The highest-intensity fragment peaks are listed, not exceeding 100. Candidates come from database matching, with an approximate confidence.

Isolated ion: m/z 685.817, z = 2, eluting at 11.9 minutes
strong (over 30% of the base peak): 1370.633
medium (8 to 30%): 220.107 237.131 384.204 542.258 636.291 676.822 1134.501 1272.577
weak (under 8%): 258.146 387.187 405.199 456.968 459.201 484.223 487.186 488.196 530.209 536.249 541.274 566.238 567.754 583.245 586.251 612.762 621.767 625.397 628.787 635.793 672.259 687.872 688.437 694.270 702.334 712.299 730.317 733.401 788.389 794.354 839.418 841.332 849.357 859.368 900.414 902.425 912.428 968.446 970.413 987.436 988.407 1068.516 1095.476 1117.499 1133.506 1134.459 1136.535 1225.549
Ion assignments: y3 = 405.20, y4 = 542.26, y8 = 900.41, y9 = 987.44, y10 = 1134.50, y10++ = 567.75, y11++ = 636.29, b2 = 237.13, b3 = 384.20, b5 = 586.25, b7 = 730.32, b10 = 1095.48, b11++ = 612.76, y2-H2O = 258.15, y3-H2O = 387.19, y9-NH3 = 970.41, y10-NH3 = 1117.50, b7-H2O = 712.30, p-H2O++ = 676.82, p = 1370.63
Call: VHFSDGSVHQ(+0.98)EK
Match confidence: 98%
Modified residues: deamidation on Q10; Elemental formula: C59H87N17O21; Theoretical neutral mass: 1369.6262 Da; Protein match: DUF3570 domain-containing protein (SAMN05444388_12510, A0A1M5W928); Position in protein: 237-248; Species: Flavobacterium johnsoniae; Measured neutral mass: 1369.619 Da

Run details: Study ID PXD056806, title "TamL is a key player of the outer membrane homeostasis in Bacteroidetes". The biological source of the sample is Flavobacterium johnsoniae. Cleaved with trypsin. The instrument used was timsTOF Pro.